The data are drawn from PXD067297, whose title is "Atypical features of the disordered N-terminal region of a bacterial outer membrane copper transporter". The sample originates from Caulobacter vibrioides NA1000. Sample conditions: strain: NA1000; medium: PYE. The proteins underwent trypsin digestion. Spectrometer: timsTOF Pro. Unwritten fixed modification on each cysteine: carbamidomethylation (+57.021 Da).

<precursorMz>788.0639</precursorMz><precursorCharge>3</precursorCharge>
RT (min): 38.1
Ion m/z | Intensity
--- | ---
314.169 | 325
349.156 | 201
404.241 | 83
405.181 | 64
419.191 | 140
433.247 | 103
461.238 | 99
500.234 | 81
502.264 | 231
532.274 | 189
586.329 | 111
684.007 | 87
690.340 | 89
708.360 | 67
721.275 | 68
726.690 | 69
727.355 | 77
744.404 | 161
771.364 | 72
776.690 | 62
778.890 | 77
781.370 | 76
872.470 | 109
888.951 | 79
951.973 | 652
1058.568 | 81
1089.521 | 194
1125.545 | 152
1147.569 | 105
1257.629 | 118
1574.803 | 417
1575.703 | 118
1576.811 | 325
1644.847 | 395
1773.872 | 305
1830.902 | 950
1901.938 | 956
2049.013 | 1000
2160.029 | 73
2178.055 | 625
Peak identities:
314.169	b(3)
405.181	EFAG internal
419.191	AEFA internal
433.247	a(4)
461.238	b(4)
502.264	y(4)
532.274	b(5)
586.329	y(11)²⁺
726.690	y(20)³⁺
744.404	y(7)
771.364	b(8)-H2O
778.890	y(14)-NH3²⁺
872.470	y(8)
1058.568	y(10)
1089.521	y(20)²⁺
1644.847	y(15)
1773.872	y(16)
1830.902	y(17)
1901.938	y(18)
2049.013	y(19)
2160.029	y(20)-H2O
2178.055	y(20)
Assignment: IAEFAGEACEIISVQGGKPTER
Reliability: confident, 99%
Modified residues: only the fixed ones
Precursor mass error: +2.7 ppm
Matched intensity: 69%
Backbone bonds with an ion: 11 of 21
From protein: Cytidine deaminase (CCNA_03107, A0A0H3CBF2)
Position in protein: 102-123
Residues the ladder does not order: I1-A2, A8-I11, S13-V14, G16-K18, P19-R22